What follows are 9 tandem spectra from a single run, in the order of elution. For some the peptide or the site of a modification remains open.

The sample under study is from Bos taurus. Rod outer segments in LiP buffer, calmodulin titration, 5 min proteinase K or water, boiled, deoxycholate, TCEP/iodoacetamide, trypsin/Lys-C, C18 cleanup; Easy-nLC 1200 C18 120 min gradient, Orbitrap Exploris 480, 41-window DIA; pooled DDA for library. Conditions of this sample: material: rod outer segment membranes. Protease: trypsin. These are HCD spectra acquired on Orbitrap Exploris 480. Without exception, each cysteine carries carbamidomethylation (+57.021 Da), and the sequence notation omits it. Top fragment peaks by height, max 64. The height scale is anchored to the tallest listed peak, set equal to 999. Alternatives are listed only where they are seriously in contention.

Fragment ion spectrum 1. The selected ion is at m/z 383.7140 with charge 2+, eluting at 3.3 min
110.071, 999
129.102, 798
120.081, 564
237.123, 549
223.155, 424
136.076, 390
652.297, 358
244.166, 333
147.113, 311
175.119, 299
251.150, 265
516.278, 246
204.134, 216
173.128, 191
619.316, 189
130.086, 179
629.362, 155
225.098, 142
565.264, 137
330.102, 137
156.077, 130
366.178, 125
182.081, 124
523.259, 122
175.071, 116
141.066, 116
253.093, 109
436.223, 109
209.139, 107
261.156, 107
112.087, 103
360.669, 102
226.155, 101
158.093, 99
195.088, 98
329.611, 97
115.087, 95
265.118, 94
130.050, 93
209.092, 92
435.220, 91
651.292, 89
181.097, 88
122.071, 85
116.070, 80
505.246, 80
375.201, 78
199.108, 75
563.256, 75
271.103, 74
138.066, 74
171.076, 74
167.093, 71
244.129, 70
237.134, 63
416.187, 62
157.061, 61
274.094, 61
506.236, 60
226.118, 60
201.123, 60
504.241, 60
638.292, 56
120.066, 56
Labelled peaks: none made
Peptide call: no confident match

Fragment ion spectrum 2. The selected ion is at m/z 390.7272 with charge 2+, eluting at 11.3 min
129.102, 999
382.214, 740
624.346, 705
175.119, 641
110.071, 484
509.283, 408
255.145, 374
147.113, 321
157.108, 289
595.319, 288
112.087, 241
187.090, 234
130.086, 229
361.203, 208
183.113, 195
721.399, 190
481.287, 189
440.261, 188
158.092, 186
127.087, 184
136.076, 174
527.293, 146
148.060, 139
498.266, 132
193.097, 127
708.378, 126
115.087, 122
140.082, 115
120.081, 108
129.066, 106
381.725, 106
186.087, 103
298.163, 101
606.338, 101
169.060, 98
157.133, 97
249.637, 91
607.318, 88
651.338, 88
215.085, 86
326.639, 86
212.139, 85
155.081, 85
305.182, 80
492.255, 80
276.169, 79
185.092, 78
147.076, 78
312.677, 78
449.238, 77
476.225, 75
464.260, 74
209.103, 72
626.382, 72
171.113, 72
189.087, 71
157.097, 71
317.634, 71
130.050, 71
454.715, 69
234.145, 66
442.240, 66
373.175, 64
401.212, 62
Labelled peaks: immonium R-NH3 = 112.087, y1-H2O+ = 157.108, y1-NH3+ = 158.092, y1+ = 175.119, b5++ = 255.145, y6++ = 312.677, parent-H2O++ = 381.725, parent-NH3++ = 382.214, y4+ = 440.261, a5+ = 481.287, b5-NH3+ = 492.255, b5+ = 509.283, y5+ = 527.293, b6+ = 606.338, y6-NH3+ = 607.318, y6+ = 624.346
Peptide call: RPSPAPR
Chance of being right: 65%
Next best: RPPPSAR (confidence 15%); other (confidence 20%)
Different peptides fit this precursor.

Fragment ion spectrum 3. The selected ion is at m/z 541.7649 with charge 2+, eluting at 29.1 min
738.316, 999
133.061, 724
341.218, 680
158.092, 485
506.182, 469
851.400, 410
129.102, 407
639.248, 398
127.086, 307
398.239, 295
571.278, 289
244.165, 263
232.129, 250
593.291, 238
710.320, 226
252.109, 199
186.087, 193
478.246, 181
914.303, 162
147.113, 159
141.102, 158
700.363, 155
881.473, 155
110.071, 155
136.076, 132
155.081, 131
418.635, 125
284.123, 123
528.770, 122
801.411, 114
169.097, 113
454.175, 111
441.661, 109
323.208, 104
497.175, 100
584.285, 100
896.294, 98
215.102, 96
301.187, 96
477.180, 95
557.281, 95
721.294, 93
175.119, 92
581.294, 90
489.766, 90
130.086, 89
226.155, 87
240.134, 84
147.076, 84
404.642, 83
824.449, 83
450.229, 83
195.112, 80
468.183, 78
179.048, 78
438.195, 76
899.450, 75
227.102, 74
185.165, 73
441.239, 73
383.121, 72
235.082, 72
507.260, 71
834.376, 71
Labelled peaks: none made
Peptide call: none found

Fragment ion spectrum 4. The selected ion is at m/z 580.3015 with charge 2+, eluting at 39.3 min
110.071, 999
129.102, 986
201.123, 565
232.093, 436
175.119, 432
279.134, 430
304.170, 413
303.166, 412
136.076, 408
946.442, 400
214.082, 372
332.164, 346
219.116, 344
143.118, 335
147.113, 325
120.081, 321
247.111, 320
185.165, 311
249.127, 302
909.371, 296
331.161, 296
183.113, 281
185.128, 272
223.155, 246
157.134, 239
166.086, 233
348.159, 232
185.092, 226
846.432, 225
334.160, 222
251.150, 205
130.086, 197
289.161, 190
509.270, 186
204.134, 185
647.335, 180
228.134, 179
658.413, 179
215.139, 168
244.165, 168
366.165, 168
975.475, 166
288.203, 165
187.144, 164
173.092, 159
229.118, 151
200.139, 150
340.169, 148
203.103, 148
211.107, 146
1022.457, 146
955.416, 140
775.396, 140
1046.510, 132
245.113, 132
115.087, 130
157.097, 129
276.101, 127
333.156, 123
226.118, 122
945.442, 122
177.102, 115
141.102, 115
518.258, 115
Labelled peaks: a2+ = 157.134, y1+ = 175.119, b2+ = 185.128, y2+ = 288.203, y5+ = 647.335, y6+ = 775.396, y7+ = 846.432, y8+ = 975.475, y9+ = 1046.510
Peptide call: LAEAQTEELR
Chance of being right: 90%
Next best: none
Precursor mass error: +0.3 ppm | Bonds covered: 7 of 9 | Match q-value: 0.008 | From protein: Diablo IAP-binding mitochondrial protein (DIABLO, A0AAA9T9X9) | Location: 254-263

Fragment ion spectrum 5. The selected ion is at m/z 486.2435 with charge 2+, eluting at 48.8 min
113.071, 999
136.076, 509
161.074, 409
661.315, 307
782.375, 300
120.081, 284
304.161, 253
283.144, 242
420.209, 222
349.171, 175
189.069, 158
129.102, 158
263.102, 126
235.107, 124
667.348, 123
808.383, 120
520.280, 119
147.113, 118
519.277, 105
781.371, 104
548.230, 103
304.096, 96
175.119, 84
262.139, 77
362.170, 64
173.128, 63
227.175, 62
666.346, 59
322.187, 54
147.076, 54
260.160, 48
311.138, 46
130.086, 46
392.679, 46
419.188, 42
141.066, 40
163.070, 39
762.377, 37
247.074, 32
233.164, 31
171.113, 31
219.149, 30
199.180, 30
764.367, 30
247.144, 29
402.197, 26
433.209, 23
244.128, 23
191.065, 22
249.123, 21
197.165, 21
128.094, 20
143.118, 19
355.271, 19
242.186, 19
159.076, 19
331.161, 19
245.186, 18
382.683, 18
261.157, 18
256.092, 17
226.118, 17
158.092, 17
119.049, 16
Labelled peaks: none made
Peptide call: unknown

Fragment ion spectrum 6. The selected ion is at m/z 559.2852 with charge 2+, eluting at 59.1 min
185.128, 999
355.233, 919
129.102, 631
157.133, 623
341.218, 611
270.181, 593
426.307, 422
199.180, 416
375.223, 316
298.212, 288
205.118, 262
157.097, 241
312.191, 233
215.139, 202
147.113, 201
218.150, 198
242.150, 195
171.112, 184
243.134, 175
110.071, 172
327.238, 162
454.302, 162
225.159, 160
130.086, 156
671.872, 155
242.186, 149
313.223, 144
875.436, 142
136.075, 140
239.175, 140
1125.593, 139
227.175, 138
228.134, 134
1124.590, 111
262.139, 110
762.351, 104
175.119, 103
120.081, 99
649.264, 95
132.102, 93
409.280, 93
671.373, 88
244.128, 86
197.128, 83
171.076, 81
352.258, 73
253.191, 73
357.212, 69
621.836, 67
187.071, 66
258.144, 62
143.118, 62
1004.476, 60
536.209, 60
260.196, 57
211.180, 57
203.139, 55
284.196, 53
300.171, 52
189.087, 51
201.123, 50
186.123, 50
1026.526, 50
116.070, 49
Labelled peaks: none made
Peptide call: none found

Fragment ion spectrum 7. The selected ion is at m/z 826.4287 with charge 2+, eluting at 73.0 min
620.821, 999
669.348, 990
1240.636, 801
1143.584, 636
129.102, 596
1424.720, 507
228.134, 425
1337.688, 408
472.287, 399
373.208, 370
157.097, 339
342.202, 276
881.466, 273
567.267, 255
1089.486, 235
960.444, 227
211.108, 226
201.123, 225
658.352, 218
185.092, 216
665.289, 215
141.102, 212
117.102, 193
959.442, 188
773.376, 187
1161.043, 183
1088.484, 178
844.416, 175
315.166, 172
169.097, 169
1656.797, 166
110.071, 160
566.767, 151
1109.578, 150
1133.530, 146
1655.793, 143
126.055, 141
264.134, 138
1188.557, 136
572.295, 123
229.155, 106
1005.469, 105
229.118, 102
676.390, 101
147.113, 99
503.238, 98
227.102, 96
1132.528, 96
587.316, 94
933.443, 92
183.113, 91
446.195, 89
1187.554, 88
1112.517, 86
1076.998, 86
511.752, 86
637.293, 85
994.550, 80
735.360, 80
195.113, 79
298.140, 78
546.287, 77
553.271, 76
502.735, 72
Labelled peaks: none made
Peptide call: no confident match

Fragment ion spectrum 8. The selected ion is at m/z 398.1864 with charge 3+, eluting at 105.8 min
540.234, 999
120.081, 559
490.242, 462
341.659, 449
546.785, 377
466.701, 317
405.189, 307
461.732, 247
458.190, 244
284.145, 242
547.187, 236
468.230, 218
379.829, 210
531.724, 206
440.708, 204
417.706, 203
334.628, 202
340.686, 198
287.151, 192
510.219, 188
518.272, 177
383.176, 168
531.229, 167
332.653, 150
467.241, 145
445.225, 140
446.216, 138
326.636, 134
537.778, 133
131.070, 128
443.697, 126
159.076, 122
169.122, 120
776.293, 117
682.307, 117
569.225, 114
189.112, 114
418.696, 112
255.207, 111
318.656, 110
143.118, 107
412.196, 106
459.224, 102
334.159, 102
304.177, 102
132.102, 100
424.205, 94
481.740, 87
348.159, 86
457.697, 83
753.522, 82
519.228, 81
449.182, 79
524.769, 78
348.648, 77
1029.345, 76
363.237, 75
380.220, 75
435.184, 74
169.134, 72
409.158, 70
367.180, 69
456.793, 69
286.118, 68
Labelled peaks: none made
Peptide call: none found

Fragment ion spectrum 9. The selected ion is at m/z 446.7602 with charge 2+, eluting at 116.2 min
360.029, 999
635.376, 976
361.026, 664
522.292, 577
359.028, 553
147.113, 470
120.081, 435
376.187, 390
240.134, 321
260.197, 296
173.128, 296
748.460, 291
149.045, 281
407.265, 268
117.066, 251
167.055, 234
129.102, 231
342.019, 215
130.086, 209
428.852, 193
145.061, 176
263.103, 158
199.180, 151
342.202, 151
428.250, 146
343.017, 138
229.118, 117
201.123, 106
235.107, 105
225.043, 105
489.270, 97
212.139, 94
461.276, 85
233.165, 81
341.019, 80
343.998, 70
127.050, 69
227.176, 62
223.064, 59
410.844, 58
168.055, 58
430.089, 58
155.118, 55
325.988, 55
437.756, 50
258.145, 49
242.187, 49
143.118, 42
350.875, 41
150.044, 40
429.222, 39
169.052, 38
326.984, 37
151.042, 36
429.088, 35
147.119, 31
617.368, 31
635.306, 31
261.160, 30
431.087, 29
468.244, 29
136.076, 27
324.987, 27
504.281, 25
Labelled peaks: a2+ = 117.066, immonium F = 120.081, b2-H2O+ = 127.050, y1-H2O+ = 129.102, y1-NH3+ = 130.086, b2+ = 145.061, y1+ = 147.113, SL-CO internal = 173.128, LL-CO internal = 199.180, SL internal = 201.123, LL internal = 227.176, LD internal = 229.118, FL-CO internal = 233.165, DF-CO internal = 235.107, b3-H2O+ = 240.134, y2-H2O+ = 242.187, b3+ = 258.145, y2+ = 260.197, FL internal = 261.160, DF internal = 263.103, LLD internal = 342.202, LDF internal = 376.187, y3+ = 407.265, parent-H2O++ = 437.756, b5-H2O+ = 468.244, LLDF internal = 489.270, y4-H2O+ = 504.281, y4+ = 522.292, y5-H2O+ = 617.368, y5+ = 635.376, y6+ = 748.460
Peptide call: GSLLDFLK
Chance of being right: 95%
Next best: none
Precursor mass error: -0.8 ppm | Bonds covered: 6 of 7 | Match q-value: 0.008